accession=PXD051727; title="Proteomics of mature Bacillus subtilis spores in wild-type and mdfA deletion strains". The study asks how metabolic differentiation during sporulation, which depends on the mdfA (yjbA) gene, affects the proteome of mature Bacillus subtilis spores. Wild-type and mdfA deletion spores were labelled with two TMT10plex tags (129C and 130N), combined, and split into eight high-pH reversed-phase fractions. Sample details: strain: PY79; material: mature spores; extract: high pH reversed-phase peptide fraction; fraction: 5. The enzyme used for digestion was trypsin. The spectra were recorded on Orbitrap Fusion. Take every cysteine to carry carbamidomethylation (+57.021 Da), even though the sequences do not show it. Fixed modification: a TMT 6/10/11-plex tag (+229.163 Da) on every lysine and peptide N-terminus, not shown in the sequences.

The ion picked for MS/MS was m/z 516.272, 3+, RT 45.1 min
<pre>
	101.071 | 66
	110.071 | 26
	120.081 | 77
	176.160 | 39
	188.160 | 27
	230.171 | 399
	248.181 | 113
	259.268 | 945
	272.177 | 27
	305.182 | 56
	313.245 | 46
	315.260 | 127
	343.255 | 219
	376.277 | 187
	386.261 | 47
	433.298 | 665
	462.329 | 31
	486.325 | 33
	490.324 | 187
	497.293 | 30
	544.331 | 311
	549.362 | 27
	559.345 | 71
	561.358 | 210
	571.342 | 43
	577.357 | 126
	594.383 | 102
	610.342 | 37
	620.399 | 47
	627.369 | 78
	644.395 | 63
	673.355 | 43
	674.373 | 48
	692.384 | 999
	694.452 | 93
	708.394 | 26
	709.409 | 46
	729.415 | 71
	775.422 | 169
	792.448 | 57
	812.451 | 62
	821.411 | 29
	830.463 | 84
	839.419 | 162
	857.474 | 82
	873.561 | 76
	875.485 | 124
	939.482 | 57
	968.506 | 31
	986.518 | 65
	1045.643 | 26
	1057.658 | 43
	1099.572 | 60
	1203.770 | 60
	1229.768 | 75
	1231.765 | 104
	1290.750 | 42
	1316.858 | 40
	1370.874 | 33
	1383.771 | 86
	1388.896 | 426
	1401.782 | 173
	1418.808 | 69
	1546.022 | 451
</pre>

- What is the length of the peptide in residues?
  9 residues in total.

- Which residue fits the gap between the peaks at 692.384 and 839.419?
  A gap of 147.035 fits methionine (M) with oxidation, residue mass 147.035.

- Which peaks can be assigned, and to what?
  Imm-Q 101.071 | Imm-F 120.081 | intact tag 230.171 | a1 315.260 | b1 343.255 | y1 376.277 | y2 433.298 | a2 462.329 | b2 490.324 | y3-NH3 544.331 | a3 549.362 | b3-H2O 559.345 | y3 561.358 | b3 577.357 | y4-CH4SO 644.395 | b4-H2O 674.373 | b4 692.384 | y4 708.394 | b5-CH4SO 775.422 | b5-H2O 821.411 | b5 839.419

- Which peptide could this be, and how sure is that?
  IFSDM[Oxidation]M[Oxidation]QGK 0.99

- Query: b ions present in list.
  b1, b2, b3, b4 and b5.